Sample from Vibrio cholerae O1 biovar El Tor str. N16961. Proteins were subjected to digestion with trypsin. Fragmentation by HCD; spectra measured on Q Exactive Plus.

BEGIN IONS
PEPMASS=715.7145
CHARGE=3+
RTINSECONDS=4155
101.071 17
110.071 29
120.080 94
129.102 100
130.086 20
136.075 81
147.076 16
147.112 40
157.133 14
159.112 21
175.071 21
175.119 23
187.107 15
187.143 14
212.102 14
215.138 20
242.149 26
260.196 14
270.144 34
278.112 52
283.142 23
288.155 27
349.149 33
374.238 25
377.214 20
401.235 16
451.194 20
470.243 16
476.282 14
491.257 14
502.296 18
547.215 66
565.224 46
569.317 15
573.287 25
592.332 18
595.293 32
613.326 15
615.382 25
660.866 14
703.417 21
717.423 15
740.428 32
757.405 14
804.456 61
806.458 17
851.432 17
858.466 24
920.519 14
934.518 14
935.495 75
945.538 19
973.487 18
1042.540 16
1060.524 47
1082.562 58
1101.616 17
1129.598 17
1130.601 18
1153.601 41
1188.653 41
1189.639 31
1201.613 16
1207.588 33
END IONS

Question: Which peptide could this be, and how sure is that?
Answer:
1. SSILKPNPTFSDNELQNIK, secure, 99%

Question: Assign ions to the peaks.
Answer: 147.112 -> y1, 260.196 -> y2, 374.238 -> y3, 502.296 -> y4, 615.382 -> y5, 858.466 -> y7, 973.487 -> y8, 1060.524 -> y9, 1207.588 -> y10, 175.071 -> b2, 288.155 -> b3, 401.235 -> b4, 740.428 -> b7, 129.102 -> y1-H2O, 130.086 -> y1-NH3, 595.293 -> y10-H2O++, 270.144 -> b3-H2O, 920.519 -> b9-H2O, 147.076 -> a2, 101.071 -> Q immonium, 120.080 -> F immonium

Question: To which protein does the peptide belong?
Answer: NERD domain-containing protein (VC_0811, Q9KTS7), residues 182 to 200.

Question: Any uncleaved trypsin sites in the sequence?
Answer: None were missed.

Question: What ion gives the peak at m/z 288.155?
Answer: That peak, m/z 288.155, is b3: the first 3 residues (SSI), charge 1+.

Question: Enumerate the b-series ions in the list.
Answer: b2, b3, b4 and b7.